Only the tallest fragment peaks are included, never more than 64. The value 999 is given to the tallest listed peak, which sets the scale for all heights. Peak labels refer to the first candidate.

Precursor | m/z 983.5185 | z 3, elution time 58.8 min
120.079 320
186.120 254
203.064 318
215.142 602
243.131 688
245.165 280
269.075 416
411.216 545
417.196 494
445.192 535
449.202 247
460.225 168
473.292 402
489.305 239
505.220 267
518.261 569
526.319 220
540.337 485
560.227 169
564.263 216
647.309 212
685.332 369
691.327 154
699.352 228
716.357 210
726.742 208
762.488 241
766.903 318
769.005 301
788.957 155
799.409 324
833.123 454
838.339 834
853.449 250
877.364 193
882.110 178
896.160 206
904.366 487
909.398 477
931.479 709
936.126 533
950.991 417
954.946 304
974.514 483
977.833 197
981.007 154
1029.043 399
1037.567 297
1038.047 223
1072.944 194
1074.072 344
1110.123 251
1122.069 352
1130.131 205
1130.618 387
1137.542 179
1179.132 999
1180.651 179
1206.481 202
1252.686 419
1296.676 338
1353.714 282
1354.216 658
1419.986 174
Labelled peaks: 1179.13 y21++ | 931.48 y16++ | 243.13 b2+ | 1354.22 y24++ M+1 | 215.14 a2+ | 445.19 b4+ | 417.20 a4+ | 974.51 b9+ | 1252.69 y22++ | 1029.04 y18-NH3++ | 120.08 immonium F | 766.90 y13++ | 1037.57 y18++ | 1353.71 y24++ | 449.20 internal DSFV | 489.31 y4+ | 977.83 precursor-NH3+++ | 1180.65 y10+ | 691.33 b6+
Top hit: IEDSFVIAVLAEETHNFGLNFLQTIK [0.90]
PTMs: none; Molecular formula: C136H210N32O41; Calculated monoisotopic mass: 2947.5331 Da; Backbone bonds with an ion: 10 of 25; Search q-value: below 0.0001; Species: Homo sapiens; Order taken from the database: I1-E2, D3-S4, I7-A8, A11-E13, T14-N16, F17-L22, Q23-K26

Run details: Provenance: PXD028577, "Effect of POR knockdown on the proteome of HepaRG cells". The analysed material came from Homo sapiens. Experimental condition: strain: HepaRG; material: differentiated HepaRG cells; genotype: vector control. The protein sample was treated with trypsin for digestion. Which instrument? 6550 iFunnel Q-TOF LC/MS.